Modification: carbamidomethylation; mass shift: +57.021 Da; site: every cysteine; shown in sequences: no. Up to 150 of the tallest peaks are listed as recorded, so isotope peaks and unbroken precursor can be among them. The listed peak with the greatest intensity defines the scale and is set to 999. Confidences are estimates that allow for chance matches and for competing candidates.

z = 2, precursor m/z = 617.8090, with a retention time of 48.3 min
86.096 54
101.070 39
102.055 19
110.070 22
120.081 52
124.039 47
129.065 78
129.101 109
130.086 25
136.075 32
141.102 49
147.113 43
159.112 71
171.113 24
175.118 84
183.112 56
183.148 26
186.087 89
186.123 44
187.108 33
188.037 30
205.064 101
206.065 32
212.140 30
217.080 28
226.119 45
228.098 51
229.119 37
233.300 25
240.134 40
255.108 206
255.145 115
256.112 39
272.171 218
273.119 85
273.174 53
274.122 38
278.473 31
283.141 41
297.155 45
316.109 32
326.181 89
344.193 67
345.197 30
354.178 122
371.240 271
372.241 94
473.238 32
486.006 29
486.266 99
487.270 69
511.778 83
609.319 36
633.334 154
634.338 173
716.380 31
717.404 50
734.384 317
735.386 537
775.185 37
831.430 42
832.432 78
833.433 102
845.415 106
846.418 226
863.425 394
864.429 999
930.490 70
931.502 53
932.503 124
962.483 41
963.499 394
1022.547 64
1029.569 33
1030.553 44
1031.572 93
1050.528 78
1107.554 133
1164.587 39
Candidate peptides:
1. AGGSVETFDVPR: 0.99
Modified residues: none; Molecular formula: C53H83N15O19; Intensity explained: 35%; Cleavages seen: 10 of 11; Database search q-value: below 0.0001; Protein: protein-serine/threonine phosphatase (TGME49_270320, A0A125YZH2); Location: 377-388
Matched peaks:
101.07	a2
102.06	immonium E
120.08	immonium F
129.07	b2
175.12	y1
186.09	b3
255.11	b4-H2O
255.15	y2-NH3
256.11	b4-H2O iso1
272.17	y2
273.12	b4
273.17	y2 iso1
274.12	b4 iso1
354.18	b5-H2O
371.24	y3
372.24	y3 iso1
473.24	y8-NH3++
486.27	y4
633.33	y5
734.38	y6
845.42	y7-H2O
863.43	y7
962.48	y8

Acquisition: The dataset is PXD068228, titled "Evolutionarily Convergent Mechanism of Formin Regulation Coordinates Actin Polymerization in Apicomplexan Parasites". The sample was prepared from Toxoplasma gondii ME49. Recorded for this sample: strain: ME49; extract: in-gel tryptic digest. Digestion enzyme: trypsin. The measurements were made on Orbitrap Eclipse.